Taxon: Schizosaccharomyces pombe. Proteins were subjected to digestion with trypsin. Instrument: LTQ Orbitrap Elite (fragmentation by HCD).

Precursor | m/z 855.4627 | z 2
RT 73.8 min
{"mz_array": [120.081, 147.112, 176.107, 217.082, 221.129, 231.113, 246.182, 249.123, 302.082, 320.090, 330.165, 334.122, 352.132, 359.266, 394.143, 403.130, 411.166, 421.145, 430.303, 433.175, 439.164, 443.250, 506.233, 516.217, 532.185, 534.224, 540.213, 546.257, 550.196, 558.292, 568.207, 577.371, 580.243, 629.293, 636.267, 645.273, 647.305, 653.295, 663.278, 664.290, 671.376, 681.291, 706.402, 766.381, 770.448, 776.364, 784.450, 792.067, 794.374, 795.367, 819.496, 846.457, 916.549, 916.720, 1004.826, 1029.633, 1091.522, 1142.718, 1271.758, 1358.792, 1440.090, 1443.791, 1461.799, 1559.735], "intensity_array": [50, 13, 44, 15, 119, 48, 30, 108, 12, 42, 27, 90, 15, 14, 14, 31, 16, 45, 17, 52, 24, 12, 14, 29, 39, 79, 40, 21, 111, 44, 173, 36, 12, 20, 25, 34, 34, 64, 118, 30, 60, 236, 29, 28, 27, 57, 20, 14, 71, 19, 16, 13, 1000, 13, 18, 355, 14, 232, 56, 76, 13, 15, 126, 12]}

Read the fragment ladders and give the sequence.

From precursor m/z 855.4627 and charge 2+, the neutral mass comes to 1708.911 Da.

y series, read from the C-terminus, beginning at water plus a proton (19.018):
y1 147.112: +128.094 = K
y2 246.182: +99.070 = V
y3 359.266: +113.084 = L/I
y4 430.303: +71.037 = A
y5 577.371: +147.068 = F
y7 819.496: +242.125 = a mass that would fit E + L/I, or K + N
y8 916.549: +97.053 = P
y9 1029.633: +113.084 = L/I
y10 1142.718: +113.085 = L/I
y11 1271.758: +129.040 = E
y12 1358.792: +87.034 = S
y13 1461.799: +103.007 = C
The gap from the last y ion to the whole peptide (MH+) is 248.12, which corresponds to a mass that would fit F + T

b series, N-terminal residue first, counted from a proton (1.007):
b2 249.123: +248.116 = a mass that would fit F + T
b3 352.132: +103.009 = C
b4 439.164: +87.032 = S
b5 568.207: +129.043 = E
b6 681.291: +113.084 = L/I
b7 794.374: +113.083 = L/I

Reading, N- to C-terminus: <gap 248.116>CSELLP<gap 242.125>FALVK (unresolved stretches are given as masses). Any L could be I.

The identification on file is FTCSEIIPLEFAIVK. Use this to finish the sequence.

FT accounts for the 248.116 gap (calc. 248.116).
LE accounts for the 242.125 gap (calc. 242.127).
Calculated mass 1708.911 Da; observed 1708.911 Da.

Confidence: 99%
Explained peaks:
Imm-F: 120.081
y1: 147.112
internal-SE: 217.082
a2: 221.129
b2-H2O: 231.113
y2: 246.182
b2: 249.123
internal-CSE-H2O: 302.082
internal-CSE: 320.090
internal-SEI: 330.165
b3-H2O: 334.122
b3: 352.132
y3: 359.266
a4: 411.166
y4: 430.303
internal-CSEI: 433.175
b4: 439.164
internal-SEII: 443.250
a5: 540.213
b5-H2O: 550.196
internal-PLEFA: 558.292
b5: 568.207
y5: 577.371
a6: 653.295
b6-H2O: 663.278
internal-PLEFAI: 671.376
b6: 681.291
a7: 766.381
b7-H2O: 776.364
b7: 794.374
y7: 819.496
prec-H2O++: 846.457
y8: 916.549
y9: 1029.633
y10: 1142.718
y11: 1271.758
y12: 1358.792
y13-H2O: 1443.791
y13: 1461.799